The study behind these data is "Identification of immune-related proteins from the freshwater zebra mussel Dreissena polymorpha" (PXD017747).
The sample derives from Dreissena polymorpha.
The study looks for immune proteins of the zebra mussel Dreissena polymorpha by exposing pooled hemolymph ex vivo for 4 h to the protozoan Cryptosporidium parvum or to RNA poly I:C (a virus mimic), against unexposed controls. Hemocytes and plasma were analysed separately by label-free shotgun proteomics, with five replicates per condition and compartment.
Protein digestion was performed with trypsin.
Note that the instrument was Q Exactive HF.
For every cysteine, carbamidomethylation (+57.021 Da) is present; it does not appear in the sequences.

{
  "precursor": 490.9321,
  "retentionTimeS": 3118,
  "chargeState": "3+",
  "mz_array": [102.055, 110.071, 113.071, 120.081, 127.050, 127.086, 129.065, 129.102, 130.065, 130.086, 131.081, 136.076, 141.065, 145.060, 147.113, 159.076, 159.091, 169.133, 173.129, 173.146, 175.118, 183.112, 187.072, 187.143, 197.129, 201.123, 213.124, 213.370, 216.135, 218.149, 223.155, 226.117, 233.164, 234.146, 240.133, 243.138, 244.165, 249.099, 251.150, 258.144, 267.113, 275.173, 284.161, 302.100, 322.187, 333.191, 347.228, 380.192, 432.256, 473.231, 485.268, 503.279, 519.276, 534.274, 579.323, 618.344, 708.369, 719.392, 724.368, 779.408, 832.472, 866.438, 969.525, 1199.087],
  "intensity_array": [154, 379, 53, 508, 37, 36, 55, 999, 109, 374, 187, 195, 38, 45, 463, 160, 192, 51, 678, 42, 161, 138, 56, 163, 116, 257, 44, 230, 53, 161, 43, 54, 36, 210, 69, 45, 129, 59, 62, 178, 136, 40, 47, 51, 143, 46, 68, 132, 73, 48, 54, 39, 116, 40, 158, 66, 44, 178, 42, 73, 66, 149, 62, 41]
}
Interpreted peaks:
ion	m/z
y1 +K	147.113
y2 +S	234.146
y3 +L	347.228
y5 +GD	519.276
y6 +V	618.344
y7 +T	719.392
y8 +L	832.472
y9 +H	969.525
y9++	485.268
b2 +AS	159.076
y1-H2O	129.102
y1-NH3	130.086
y2-H2O	216.135
b2-H2O	141.065
a2	131.081
internal-TVG-H2O	240.133
internal-TVG	258.144
internal-LEH	380.192
immonium E	102.055
immonium H	110.071
Rank 1: ASTLEHLTVGDLSK
ID confidence: 0.99
Close rivals: -
Molecular formula: C63H107N17O23
Explained intensity: 45%
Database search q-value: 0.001
Protein match: Sulfotransferase domain-containing protein (DPMN_012681, A0A9D4N6A5)
Measured neutral mass: 1469.774 Da
Residues the ladder does not order: A1-S2, T3-E5, G10-D11